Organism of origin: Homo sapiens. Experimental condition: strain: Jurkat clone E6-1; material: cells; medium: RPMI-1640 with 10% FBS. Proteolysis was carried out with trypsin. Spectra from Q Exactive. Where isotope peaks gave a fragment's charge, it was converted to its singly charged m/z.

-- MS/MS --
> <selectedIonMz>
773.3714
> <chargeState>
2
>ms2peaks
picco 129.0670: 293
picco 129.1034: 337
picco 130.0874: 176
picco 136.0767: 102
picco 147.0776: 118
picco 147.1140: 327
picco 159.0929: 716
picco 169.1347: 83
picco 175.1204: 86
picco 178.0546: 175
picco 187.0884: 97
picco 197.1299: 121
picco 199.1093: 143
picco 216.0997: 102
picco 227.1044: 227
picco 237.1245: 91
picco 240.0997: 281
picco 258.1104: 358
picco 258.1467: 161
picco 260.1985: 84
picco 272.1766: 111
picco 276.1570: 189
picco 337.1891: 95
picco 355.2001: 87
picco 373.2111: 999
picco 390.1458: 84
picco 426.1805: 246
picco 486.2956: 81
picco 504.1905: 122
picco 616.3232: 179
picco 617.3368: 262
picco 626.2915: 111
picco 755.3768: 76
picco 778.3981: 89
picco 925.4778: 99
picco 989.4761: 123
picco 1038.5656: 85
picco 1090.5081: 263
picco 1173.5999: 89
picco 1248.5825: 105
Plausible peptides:
  EQWLNNM(+15.99)QIPEK (0.99)
Modifications: oxidation on M7
Monoisotopic mass: 1544.7293 Da
Intensity explained: 64%
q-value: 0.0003
Protein: Spectrin beta chain, non-erythrocytic 1 (SPTBN1, Q01082)
Species: Homo sapiens
Order taken from the database: E1-Q2, W3-L4, N5-Q8
Interpreted peaks:
| m/z | ion |
|---|---|
| 373.2111 | y3 |
| 159.0929 | Imm-W |
| 258.1104 | b2 |
| 129.1034 | y1-H2O |
| 147.1140 | y1 |
| 240.0997 | b2-H2O |
| 426.1805 | b3-H2O |
| 227.1044 | int. PE |
| 276.1570 | y2 |
| 130.0874 | y1-NH3 |
| 258.1467 | y2-H2O |
| 199.1093 | int. PE-CO |
| 989.4761 | y8 |
| 504.1905 | int. NNM(+15.99)Q |
| 925.4778 | y8-CH4SO |
| 355.2001 | y3-H2O |
| 1038.5656 | y9-CH4SO |
| 390.1458 | int. NM(+15.99)Q |
| 486.2956 | y4 |